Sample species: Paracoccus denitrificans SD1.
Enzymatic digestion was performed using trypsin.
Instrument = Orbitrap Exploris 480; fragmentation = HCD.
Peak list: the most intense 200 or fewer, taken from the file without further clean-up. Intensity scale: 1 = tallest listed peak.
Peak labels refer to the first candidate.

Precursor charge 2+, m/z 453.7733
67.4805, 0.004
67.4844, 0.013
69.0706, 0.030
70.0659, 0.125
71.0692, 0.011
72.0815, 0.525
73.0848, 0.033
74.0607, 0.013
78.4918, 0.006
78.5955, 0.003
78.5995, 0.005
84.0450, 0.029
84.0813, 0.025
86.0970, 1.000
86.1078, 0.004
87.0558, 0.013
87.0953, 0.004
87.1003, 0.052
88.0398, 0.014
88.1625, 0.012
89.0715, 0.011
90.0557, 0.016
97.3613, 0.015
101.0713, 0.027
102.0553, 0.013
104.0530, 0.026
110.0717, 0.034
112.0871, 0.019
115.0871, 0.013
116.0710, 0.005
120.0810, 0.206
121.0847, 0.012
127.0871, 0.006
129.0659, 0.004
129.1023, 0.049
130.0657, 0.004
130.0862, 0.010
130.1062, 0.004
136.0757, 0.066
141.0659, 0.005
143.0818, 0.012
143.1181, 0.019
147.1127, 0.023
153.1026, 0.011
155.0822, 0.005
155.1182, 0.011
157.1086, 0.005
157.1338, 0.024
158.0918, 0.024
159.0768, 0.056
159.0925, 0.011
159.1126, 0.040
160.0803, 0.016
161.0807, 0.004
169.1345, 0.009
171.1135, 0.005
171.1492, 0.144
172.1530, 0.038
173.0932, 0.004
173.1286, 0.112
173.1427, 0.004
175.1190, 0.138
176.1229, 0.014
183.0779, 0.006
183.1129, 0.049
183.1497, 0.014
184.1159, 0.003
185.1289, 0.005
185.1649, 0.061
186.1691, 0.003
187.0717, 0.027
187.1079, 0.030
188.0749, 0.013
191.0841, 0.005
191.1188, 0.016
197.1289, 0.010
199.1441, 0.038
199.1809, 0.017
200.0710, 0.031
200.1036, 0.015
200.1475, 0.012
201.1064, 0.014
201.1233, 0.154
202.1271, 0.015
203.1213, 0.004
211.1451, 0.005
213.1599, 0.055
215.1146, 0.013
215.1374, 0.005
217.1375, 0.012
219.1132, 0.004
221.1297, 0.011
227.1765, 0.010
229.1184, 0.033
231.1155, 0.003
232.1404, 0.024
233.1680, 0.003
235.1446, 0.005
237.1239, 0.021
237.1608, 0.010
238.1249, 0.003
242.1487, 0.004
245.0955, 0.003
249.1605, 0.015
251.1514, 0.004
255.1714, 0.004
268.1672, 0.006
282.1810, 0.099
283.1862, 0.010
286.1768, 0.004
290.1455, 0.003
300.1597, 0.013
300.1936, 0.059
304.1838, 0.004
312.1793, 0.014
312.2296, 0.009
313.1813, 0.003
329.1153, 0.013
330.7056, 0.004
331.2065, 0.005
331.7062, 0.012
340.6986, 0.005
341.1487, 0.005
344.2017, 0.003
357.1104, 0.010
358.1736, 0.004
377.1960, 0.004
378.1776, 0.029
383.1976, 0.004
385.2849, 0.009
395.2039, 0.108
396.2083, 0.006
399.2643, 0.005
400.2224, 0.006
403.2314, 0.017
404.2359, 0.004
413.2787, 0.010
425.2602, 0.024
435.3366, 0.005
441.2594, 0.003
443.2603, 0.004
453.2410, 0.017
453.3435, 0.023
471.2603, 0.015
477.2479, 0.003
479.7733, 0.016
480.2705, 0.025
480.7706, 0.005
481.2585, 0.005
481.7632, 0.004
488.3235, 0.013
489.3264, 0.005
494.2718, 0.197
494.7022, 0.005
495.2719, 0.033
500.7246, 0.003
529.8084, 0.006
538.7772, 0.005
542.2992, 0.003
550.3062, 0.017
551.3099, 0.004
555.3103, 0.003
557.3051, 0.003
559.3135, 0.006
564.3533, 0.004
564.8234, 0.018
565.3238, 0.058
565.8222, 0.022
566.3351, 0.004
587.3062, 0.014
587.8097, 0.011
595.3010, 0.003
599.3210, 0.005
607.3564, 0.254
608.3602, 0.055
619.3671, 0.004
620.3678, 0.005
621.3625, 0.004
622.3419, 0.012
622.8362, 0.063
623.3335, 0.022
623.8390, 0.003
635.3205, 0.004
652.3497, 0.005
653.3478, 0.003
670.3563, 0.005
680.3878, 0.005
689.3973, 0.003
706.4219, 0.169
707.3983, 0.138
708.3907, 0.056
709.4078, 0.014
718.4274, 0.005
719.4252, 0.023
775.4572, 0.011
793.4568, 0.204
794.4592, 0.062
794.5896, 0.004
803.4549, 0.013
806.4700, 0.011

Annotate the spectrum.
Imm-V	72.0815
Imm-V 13C	73.0848
Imm-L/I	86.0970
Imm-R-NH3	112.0871
Imm-Y	136.0757
y1-H2O	157.1086
y1-NH3	158.0918
int(SV-CO)	159.1126
a2	173.1286
y1	175.1190
y1 13C	176.1229
b2-H2O	183.1129
b2-H2O 13C	184.1159
int(VL-CO)	185.1649
int(VL-CO) 13C	186.1691
int(SV)	187.1079
b2	201.1233
b2 13C	202.1271
int(VL)	213.1599
y2-NH3	215.1146
y2	232.1404
b3-H2O	282.1810
b3-H2O 13C	283.1862
b3	300.1936
y5^2	304.1838
int(VLV)	312.2296
y3-H2O	377.1960
y3-NH3	378.1776
y3	395.2039
y3 13C	396.2083
b4	413.2787
y4-NH3	477.2479
y4	494.2718
y4 13C	495.2719
y5	607.3564
y5 13C	608.3602
y6-NH3	689.3973
y6	706.4219
y7	793.4568
y7 13C	794.4592

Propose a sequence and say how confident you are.
ISVLVYGR (confidence 99%)

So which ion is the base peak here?
m/z 86.0970 is assigned as Imm-L/I, that is, the immonium ion of leucine or isoleucine.

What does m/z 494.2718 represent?
The ion y4 gives the peak at m/z 494.2718; it corresponds to the last 4 residues (VYGR), charge 1+.

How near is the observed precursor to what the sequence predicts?
Taking 453.7740 as the calculated m/z, the error equals -1.5 ppm.

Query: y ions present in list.
y1, y2, y3, y4, y5, y6 and y7.